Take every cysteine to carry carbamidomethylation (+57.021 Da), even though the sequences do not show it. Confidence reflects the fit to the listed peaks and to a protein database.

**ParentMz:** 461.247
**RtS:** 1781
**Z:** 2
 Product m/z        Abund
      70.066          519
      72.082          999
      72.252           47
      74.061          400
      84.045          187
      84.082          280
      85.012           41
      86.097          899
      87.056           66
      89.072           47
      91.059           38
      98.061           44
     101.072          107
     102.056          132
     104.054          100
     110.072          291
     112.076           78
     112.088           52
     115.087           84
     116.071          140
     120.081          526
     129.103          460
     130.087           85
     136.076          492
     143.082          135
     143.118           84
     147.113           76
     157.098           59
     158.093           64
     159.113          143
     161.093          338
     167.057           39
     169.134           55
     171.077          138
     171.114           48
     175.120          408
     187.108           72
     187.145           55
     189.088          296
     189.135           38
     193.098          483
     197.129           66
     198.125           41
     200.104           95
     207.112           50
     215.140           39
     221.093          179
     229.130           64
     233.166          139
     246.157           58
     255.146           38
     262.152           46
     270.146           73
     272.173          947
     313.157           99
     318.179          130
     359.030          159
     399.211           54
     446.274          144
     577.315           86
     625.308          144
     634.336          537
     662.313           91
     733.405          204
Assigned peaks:
175.120 → y1 +R
246.157 → y2 +A
446.274 → y4 +SI
577.315 → y5 +M
634.336 → y6 +G
733.405 → y7 +V
189.088 → b2 +TS
158.093 → y1-NH3
229.130 → y2-NH3
171.077 → b2-H2O
270.146 → b3-H2O
74.061 → a1
161.093 → a2
72.082 → imm. V
86.097 → imm. L/I
104.054 → imm. M
112.088 → imm. R-NH3
Candidate sequences:
1. TSVGMSIAR - very strong, 99%
Theoretical neutral mass: 920.4750 Da
Matched intensity: 40%
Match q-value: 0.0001
Neutral mass: 920.479 Da

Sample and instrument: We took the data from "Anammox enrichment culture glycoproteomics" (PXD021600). The study's record names Candidatus Kuenenia stuttgartensis and Candidatus Brocadia sapporoensis. Experimental condition: material: enrichment culture biomass. The peptides come from proteins digested with trypsin. Precursors were fragmented using HCD; instrument: Q Exactive.